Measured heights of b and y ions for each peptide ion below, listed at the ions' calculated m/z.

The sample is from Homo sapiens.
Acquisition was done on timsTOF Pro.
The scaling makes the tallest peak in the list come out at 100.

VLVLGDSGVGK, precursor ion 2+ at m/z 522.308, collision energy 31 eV
{213.1598, 21} b2
{303.2027, 24} y3
{360.2242, 16} y4
{447.2562, 13} y5
{562.2831, 14} y6
{619.3046, 44} y7
{732.3887, 100} y8
{831.4570, 29} y9
{944.5411, 7} y10

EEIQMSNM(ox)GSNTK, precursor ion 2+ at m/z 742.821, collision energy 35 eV
{259.0925, 100} b2
{449.2354, 58} y4
{500.2351, 39} b4
{506.2569, 93} y5
{631.2756, 84} b5
{653.2923, 42} y6
{854.3672, 25} y8
{985.4077, 47} y9
{1237.4824, 37} b11

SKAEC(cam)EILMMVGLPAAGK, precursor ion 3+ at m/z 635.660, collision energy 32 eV
{204.1343, 91} y2
{346.2085, 46} y4
{422.2415, 96} y9++
{443.2613, 54} y5
{466.2313, 77} b8++
{556.3453, 31} y6
{613.3668, 79} y7
{705.2872, 27} b6
{712.4352, 43} y8
{818.3713, 35} b7
{843.4757, 37} y9
{931.4553, 40} b8
{974.5162, 100} y10
{1062.4958, 81} b9
{1087.6002, 28} y11
{1193.5363, 30} b10

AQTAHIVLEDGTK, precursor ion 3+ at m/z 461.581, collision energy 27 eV
{248.1605, 30} y2
{301.1506, 29} b3
{420.2089, 27} y4
{506.2771, 43} y9++
{509.2467, 28} b5
{541.7957, 41} y10++
{549.2515, 33} y5
{592.3195, 31} y11++
{622.3307, 32} b6
{662.3356, 53} y6
{721.3992, 26} b7
{761.4039, 63} y7
{874.4880, 100} y8
{1011.5469, 25} y9
{1082.5841, 13} y10

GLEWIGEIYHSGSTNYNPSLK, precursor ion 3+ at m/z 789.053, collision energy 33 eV
{300.1554, 52} b3
{486.2347, 80} b4
{558.3246, 31} y5
{599.3188, 57} b5
{599.7982, 65} b10++
{652.8151, 63} y12++
{656.3402, 34} b6
{721.3879, 28} y6
{734.3468, 53} y13++
{785.3828, 23} b7
{790.8888, 74} y14++
{835.4308, 35} y7
{883.9208, 94} y16++
{898.4669, 27} b8
{940.4629, 69} y17++
{1033.5026, 100} y18++
{1080.5320, 46} y10
{1098.0238, 42} y19++

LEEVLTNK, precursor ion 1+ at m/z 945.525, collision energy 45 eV
{261.1557, 88} y2
{362.2034, 64} y3
{471.2449, 85} b4
{703.3985, 100} y6
{799.4196, 87} b7

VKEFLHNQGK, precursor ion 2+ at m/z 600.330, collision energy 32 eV
{357.2133, 58} b3
{446.2358, 65} y4
{583.2947, 49} y5
{696.3787, 100} y6
{754.4246, 39} b6
{843.4471, 65} y7
{972.4897, 96} y8
{996.5261, 72} b8
{1100.5847, 79} y9

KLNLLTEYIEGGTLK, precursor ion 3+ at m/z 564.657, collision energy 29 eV
{361.2445, 74} y3
{418.2660, 45} y4
{475.2875, 71} y5
{582.3973, 57} b5
{604.3301, 100} y6
{683.4450, 58} b6
{717.4141, 39} y7
{812.4876, 85} b7
{880.4775, 55} y8
{975.5510, 88} b8
{1110.5677, 61} y10

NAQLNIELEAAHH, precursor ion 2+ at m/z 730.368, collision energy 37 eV
{293.1357, 69} y2
{314.1459, 41} b3
{427.2299, 32} b4
{435.2099, 47} y4
{541.2729, 52} b5
{564.2525, 43} y5
{654.3569, 38} b6
{677.3365, 49} y6
{806.3792, 100} y7
{896.4836, 34} b8
{919.4632, 41} y8
{1033.5061, 48} y9
{1146.5902, 7} y10
{1274.6488, 34} y11

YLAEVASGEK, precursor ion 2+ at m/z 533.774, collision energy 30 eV
{276.1554, 11} y2
{277.1547, 9} b2
{333.1768, 17} y3
{348.1918, 5} b3
{420.2089, 8} y4
{477.2344, 11} b4
{491.2460, 33} y5
{576.3028, 6} b5
{590.3144, 29} y6
{719.3570, 15} y7
{790.3941, 100} y8
{791.3934, 62} b8
{903.4782, 17} y9

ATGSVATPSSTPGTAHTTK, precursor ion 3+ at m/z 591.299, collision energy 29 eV
{406.7167, 100} y8++
{416.2140, 37} b5
{457.2405, 68} y9++
{544.2726, 15} y11++
{557.3042, 52} y5
{592.7990, 57} y12++
{772.3835, 57} b9
{800.4023, 51} y17++
{812.4261, 28} y8
{960.4633, 30} b11
{1000.5058, 13} y10

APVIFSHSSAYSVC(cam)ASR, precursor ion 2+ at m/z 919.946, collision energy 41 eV
{268.1656, 100} b3
{381.2496, 36} b4
{528.3181, 59} b5
{615.3501, 71} b6
{842.3825, 82} y7
{913.4196, 93} y8
{997.5101, 62} b10
{1087.4836, 77} y10
{1311.5746, 71} y12
{1458.6431, 38} y13